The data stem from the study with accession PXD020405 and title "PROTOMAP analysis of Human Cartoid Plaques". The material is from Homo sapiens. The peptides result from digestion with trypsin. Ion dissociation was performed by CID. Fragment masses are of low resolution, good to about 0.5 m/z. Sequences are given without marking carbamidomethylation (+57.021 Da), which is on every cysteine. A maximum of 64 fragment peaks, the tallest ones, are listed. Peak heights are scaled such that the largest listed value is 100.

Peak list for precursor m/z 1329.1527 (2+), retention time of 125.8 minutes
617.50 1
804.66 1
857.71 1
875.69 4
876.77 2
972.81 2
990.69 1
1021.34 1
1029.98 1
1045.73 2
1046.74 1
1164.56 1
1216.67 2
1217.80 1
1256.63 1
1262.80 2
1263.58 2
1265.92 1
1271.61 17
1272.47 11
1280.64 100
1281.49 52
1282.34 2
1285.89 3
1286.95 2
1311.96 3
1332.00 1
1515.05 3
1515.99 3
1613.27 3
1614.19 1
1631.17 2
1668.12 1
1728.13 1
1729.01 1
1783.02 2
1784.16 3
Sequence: MTGLVDEAIDTKS[Phospho]LLDASEEAIKK
Confidence: 0.80
Lower-ranked matches: MTGLVDEAIDT[Phospho]KSLLDASEEAIKK (0.05); other (0.15)
Peak labels under the best match:
- 804.66: y7
- 875.69: y8
- 990.69: y9
- 1216.67: y11
- 617.50: b6
- 1045.73: b10
- 1783.02: b16
- 1285.89: y12-H3PO4
- 1515.05: y14-H3PO4
- 1280.64: parent-H3PO4²⁺
- 876.77: y8 M+1
- 1046.74: b10 M+1
- 1217.80: y11 M+1
- 1286.95: y12-H3PO4 M+1
- 1515.99: y14-H3PO4 M+1